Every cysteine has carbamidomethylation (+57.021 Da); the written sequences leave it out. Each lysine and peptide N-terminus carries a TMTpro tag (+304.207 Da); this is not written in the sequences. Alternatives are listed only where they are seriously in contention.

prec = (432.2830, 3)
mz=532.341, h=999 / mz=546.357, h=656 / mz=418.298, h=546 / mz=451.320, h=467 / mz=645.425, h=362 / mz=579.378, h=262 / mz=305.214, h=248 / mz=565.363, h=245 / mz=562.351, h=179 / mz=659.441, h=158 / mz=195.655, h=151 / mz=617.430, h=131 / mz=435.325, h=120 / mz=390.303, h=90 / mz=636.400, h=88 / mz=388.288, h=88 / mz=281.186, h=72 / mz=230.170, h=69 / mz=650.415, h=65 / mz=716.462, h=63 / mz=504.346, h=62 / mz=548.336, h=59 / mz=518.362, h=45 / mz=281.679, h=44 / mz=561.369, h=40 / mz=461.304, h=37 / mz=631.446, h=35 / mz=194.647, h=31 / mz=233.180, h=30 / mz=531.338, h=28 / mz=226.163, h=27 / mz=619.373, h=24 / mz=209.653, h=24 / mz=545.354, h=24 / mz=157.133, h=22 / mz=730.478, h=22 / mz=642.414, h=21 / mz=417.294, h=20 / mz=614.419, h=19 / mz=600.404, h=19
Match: ILQGGAK (60%); or LAGGLQK (20%); or something unlisted (20%)
Ions assigned (best match):
mz=532.341, h=999, annotation=unknown / mz=546.357, h=656, annotation=unknown / mz=418.298, h=546, annotation=b_1 / mz=451.320, h=467, annotation=y_1 / mz=645.425, h=362, annotation=unknown / mz=579.378, h=262, annotation=y_3 / mz=305.214, h=248, annotation=whole tag / mz=565.363, h=245, annotation=unknown / mz=562.351, h=179, annotation=y_3-NH3 / mz=659.441, h=158, annotation=b_3 / mz=195.655, h=151, annotation=unknown / mz=617.430, h=131, annotation=unknown / mz=435.325, h=120, annotation=unknown / mz=390.303, h=90, annotation=a_1 / mz=636.400, h=88, annotation=y_4 / mz=388.288, h=88, annotation=unknown / mz=281.186, h=72, annotation=unknown / mz=230.170, h=69, annotation=unknown / mz=650.415, h=65, annotation=unknown / mz=716.462, h=63, annotation=b_4 / mz=504.346, h=62, annotation=y_2-H2O / mz=548.336, h=59, annotation=unknown / mz=518.362, h=45, annotation=unknown / mz=281.679, h=44, annotation=y_3-NH3++ / mz=561.369, h=40, annotation=y_3-H2O / mz=461.304, h=37, annotation=unknown / mz=631.446, h=35, annotation=a_3 / mz=194.647, h=31, annotation=unknown / mz=233.180, h=30, annotation=unknown / mz=531.338, h=28, annotation=unknown / mz=226.163, h=27, annotation=y_1++ / mz=619.373, h=24, annotation=y_4-NH3 / mz=209.653, h=24, annotation=unknown / mz=545.354, h=24, annotation=unknown / mz=157.133, h=22, annotation=unknown / mz=730.478, h=22, annotation=unknown / mz=642.414, h=21, annotation=b_3-NH3 / mz=417.294, h=20, annotation=unknown / mz=614.419, h=19, annotation=unknown / mz=600.404, h=19, annotation=unknown

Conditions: The analysed material came from Rattus norvegicus. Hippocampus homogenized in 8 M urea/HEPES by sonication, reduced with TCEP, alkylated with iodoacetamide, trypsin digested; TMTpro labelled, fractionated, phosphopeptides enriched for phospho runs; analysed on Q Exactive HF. Sample details: material: hippocampus; time: young adult (8 weeks old at start); tmt mix: ethanol gavage and water gavage rats; fraction: 17. For digestion, trypsin was used. Run on Q Exactive HF.